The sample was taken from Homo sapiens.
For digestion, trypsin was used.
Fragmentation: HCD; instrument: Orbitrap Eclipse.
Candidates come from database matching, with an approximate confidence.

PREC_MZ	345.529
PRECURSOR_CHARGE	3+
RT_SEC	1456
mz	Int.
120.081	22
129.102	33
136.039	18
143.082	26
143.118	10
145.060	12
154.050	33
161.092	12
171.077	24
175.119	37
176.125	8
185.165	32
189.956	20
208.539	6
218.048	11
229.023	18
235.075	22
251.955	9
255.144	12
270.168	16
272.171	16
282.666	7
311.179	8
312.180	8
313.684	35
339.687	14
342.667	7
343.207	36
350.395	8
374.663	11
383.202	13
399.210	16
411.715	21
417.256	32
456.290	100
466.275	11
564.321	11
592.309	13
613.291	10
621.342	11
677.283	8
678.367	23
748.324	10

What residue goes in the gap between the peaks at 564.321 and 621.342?
The peaks are 57.021 apart, matching glycine (G) with residue mass 57.021.

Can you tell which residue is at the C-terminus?
The residue is arginine (R).

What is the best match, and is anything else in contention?
LVGSGGFGGKR, probability 0.99

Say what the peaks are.
175.119 -> y(1) +R | 417.256 -> y(4) +GGK | 564.321 -> y(5) +F | 282.666 -> y(5)^2 | 621.342 -> y(6) +G | 311.179 -> y(6)^2 | 678.367 -> y(7) +G | 339.687 -> y(7)^2 | 383.202 -> y(8)^2 +S | 411.715 -> y(9)^2 +G | 343.207 -> y(3)-17 | 185.165 -> a(2) | 120.081 -> imm(F)

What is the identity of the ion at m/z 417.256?
m/z 417.256 is y(4): the last 4 residues (GGKR), charge 1+.

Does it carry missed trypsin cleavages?
Uncut after K10; total 1.

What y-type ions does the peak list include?
y1, y4, y5, y6, y7, y8 and y9.

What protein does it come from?
Peroxisomal multifunctional enzyme type 2 (HSD17B4, P51659), residues 463 to 473.